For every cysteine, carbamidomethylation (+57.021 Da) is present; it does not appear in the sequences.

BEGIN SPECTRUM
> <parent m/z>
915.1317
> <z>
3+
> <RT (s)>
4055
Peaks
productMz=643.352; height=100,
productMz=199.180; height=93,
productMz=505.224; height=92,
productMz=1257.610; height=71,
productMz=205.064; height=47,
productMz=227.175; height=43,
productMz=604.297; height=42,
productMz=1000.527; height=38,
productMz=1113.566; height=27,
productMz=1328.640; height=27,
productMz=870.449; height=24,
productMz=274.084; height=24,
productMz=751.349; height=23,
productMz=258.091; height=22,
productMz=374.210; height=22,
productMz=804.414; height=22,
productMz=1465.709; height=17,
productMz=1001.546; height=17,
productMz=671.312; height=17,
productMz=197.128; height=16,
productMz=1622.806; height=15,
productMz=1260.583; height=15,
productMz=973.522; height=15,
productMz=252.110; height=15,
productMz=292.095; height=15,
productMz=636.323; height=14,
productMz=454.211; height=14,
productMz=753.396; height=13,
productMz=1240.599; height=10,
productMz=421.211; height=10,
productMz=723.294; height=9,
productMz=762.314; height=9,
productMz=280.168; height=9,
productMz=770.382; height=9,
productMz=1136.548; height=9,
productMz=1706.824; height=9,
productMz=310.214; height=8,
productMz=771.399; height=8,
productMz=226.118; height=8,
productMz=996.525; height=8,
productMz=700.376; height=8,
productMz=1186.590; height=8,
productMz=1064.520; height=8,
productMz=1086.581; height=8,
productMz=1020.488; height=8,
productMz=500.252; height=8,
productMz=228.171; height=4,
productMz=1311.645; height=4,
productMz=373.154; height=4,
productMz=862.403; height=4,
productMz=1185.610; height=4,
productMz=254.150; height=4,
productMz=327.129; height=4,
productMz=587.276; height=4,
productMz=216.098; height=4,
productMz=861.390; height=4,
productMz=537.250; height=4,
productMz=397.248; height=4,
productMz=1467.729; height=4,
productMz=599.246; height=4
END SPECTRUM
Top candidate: IIM[Oxidation]GSVSSFVIQHAPCPVTVVKDNE
Estimated confidence: 0.90
Competing matches: none found
Molecular formula: C120H195N31O38S2; Precursor error: +0.4 ppm; Matched intensity: 61%; Backbone bonds with an ion: 10 of 24; Neutral mass: 2742.373 Da
Annotation:
mz,ion
505.22,y_4
604.30,y_5
804.41,y_7
1000.53,y_9
1257.61,y_11
1328.64,y_12
1465.71,y_13
1113.57,y_20^2
227.18,b_2
374.21,b_3
587.28,y_5-NH3
1240.60,y_11-NH3
310.21,b_3-CH4SO
500.25,b_5-H2O
199.18,a_2
197.13,PV internal
205.06,M[Oxidation]G internal
228.17,VK internal
258.09,PC internal
274.08,M[Oxidation]GS-H2O internal
292.10,M[Oxidation]GS internal
421.21,VSSF internal
454.21,PCPV internal

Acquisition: Species sampled: Arabidopsis thaliana. Sample details: strain: Col-0; material: roots; treatment: naphthyl acetic acid; dose: 5 µM; time: 3 days after treatment (17 days growth); medium: 0.3x Murashige and Skoog, 1% sucrose, liquid; extract: anti-GFP co-immunoprecipitation of crosslinked microsomes. Enzyme used for proteolysis: trypsin. Measured on Q Exactive.